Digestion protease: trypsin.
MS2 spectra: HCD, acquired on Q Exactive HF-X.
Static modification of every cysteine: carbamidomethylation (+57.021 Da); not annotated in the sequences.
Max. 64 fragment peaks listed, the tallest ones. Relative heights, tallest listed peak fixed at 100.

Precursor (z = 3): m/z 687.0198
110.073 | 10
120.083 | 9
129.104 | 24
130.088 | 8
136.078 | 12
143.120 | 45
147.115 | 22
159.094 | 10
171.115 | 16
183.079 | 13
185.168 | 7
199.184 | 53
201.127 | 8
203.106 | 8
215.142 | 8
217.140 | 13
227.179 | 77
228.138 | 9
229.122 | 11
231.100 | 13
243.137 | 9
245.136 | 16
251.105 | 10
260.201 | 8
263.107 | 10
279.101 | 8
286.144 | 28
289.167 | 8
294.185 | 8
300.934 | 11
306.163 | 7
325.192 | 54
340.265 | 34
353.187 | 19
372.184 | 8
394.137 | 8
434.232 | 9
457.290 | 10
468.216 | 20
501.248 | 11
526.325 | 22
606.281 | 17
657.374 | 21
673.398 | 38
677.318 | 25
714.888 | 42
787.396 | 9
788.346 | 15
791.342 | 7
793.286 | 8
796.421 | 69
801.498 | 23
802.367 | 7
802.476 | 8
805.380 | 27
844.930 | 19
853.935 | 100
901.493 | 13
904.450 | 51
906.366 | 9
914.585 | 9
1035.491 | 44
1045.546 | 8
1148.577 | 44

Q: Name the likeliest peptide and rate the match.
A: [-17.0265]-QAGLDYDFDHIKPTNTLK
Confidence in the match: confident, 99%
Alternative assignments: none in contention

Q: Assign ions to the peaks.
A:
110.073,H immonium
120.083,F immonium
129.104,y1-H2O
130.088,y1-NH3
136.078,Y immonium
147.115,y1
183.079,b2
260.201,y2
286.144,internal GLD
325.192,a4
353.187,b4
468.216,b5
526.325,y9++
657.374,y11++
673.398,y6
714.888,y12++
796.421,y13++
801.498,y7
844.930,y14-H2O++
853.935,y14++
914.585,y8
Likely co-fragmented peptide: ILLMVQAGDATDK/2 at m/z 687.88, with b2 227.179, b3 340.265, y4 434.232, y6 606.281, y7 677.318, y8 805.380, y9 904.450, y10 1035.491, y11 1148.577